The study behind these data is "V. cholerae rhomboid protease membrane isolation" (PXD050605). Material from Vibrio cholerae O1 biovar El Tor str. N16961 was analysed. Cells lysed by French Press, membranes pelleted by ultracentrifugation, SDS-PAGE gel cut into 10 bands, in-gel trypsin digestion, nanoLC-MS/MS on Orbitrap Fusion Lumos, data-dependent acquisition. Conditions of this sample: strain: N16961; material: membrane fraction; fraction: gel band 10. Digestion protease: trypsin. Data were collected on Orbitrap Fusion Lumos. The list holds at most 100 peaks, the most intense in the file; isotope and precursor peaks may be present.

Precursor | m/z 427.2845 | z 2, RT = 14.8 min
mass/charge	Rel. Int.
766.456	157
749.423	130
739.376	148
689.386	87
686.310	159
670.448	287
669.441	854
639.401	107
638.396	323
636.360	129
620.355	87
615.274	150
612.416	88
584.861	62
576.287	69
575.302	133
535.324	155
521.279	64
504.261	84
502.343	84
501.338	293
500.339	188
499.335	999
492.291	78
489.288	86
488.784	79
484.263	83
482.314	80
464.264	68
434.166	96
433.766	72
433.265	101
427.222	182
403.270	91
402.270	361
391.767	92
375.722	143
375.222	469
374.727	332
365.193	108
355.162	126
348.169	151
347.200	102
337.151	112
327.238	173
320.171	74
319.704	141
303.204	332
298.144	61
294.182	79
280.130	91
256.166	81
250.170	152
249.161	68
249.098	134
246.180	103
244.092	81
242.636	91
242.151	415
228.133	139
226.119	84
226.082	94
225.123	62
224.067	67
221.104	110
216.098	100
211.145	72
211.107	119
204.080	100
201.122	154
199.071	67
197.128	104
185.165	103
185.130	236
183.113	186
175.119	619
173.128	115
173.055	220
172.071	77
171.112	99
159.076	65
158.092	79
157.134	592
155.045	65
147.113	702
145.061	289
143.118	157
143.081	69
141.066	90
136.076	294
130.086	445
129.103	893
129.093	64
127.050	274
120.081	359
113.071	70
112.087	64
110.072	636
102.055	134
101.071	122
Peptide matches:
1) ALGLPVKR (prob. 90%)
Modified residues: none; Share of listed intensity explained: 26%; Backbone bonds with an ion: 5 of 7; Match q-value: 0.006; Protein match: Threonine synthase (VC_2362, Q9KPK5); Species: Vibrio cholerae
Labelled peaks: y4 499.335 | y6 669.441 | y1 175.119 | a2 157.134 | b3 242.151 | y6 13C 670.448 | b2 185.130 | y4 13C 500.339 | y4++ 250.170 | y7++ 391.767 | y5 612.416 | y4-NH3 482.314 | y1-NH3 158.092 | imm R-NH3 112.087